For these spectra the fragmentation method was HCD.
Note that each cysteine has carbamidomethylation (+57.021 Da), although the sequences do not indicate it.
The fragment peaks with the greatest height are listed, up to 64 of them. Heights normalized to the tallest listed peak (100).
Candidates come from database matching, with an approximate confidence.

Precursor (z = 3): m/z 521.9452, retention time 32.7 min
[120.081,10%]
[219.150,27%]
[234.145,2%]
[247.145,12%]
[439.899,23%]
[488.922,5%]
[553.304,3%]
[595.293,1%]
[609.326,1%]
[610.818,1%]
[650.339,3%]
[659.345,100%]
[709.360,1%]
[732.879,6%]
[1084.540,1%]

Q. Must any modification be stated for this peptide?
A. The answer is no.

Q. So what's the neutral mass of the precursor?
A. Evaluating 3 × (m/z − 1.00728) gives 1562.814 Da.

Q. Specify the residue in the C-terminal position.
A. K = lysine.

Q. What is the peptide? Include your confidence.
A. VFPDRPKDEVFSK
Probability: 0.99

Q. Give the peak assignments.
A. [(120.08, "immonium F"), (219.15, "a2"), (234.15, "y2"), (247.15, "b2"), (439.90, "y11(3+)"), (488.92, "y12(3+)"), (553.30, "y9(2+)"), (609.33, "y5"), (610.82, "y10(2+)"), (650.34, "y11-18(2+)"), (659.35, "y11(2+)"), (709.36, "b12(2+)"), (732.88, "y12(2+)"), (1084.54, "b9")]